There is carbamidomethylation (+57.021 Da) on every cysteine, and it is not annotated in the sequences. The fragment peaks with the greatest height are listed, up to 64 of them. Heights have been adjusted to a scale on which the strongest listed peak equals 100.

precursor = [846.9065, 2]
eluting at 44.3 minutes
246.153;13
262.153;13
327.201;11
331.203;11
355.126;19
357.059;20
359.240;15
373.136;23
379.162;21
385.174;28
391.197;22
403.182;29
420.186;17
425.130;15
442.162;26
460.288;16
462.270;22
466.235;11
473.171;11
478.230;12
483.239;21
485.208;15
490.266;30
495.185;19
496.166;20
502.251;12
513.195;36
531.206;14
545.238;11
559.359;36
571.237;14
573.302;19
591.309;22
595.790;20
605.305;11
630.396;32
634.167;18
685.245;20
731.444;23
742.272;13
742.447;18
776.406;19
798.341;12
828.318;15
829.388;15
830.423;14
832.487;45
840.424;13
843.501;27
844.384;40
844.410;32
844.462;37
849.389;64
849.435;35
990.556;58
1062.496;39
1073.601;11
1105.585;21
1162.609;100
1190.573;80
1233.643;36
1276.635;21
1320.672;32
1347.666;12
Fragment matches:
246.15,y(2) +AR
359.24,y(3) +L
559.36,y(5) +SI
630.40,y(6) +A
731.44,y(7) +T
832.49,y(8) +T
990.56,y(10) +GT
1105.59,y(11) +D
1162.61,y(12) +G
1233.64,y(13) +A
1320.67,y(14) +S
373.14,b(3) +[Acetyl]-TND
531.21,b(5) +SA
573.30,y(12)-NH3++
355.13,b(3)-H2O
442.16,b(4)-H2O
513.20,b(5)-H2O
685.25,b(7)-H2O
742.27,b(8)-H2O
Assignment: [Acetyl]-TNDSAGDGTTTASILAR (confidence 80%)
Neutral mass: 1691.798 Da

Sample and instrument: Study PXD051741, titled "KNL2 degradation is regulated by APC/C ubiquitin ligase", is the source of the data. Source species: Arabidopsis thaliana. Digestion of the proteins employed trypsin. The experiment used maXis as its mass spectrometer.